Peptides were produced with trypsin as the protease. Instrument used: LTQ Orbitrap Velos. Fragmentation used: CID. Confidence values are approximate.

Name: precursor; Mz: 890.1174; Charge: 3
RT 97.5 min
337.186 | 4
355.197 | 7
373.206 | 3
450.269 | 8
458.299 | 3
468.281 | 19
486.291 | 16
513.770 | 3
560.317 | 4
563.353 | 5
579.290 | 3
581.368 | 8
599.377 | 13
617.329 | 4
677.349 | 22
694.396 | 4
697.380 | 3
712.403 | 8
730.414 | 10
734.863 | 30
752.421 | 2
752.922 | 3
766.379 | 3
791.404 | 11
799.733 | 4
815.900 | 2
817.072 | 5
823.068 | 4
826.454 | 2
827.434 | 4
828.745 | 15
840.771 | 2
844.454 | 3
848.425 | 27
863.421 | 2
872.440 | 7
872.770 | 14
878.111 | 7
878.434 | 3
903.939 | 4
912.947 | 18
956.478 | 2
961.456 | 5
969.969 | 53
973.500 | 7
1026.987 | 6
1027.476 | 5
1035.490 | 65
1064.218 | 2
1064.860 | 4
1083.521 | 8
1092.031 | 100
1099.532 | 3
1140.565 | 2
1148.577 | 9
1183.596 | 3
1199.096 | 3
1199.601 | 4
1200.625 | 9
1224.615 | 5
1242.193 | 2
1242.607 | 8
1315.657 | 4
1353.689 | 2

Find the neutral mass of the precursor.
(m/z − 1.00728) × 3 = 2667.330 Da.

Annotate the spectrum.
b4-H2O (355.197); b4 (373.206); a5 (458.299); b5-H2O (468.281); b5 (486.291); y9++ (513.770); y5 (560.317); y10++ (579.290); b6-H2O (581.368); b6 (599.377); y12++ (677.349); y6 (697.380); b7-H2O (712.403); b7 (730.414); y13++ (734.863); y14++ (791.404); y21+++ (799.733); b8-H2O (826.454); b8-NH3 (827.434); y22+++ (828.745); b8 (844.454); y15++ (848.425); y16-H2O++ (903.939); y16++ (912.947); b9-NH3 (956.478); y17-NH3++ (961.456); y17++ (969.969); b9 (973.500); y18-NH3++ (1026.987); y18++ (1035.490); b20++ (1083.521); y19++ (1092.031); y20++ (1148.577); b22++ (1183.596); y21++ (1199.096); y21++ 13C (1199.601); b11 (1200.625); y22++ (1242.607); b12 (1315.657); y12 (1353.689)

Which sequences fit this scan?
AISTILMNENLDPVMSEIHGLSQR
P(correct): 0.99
Other possibilities: n/a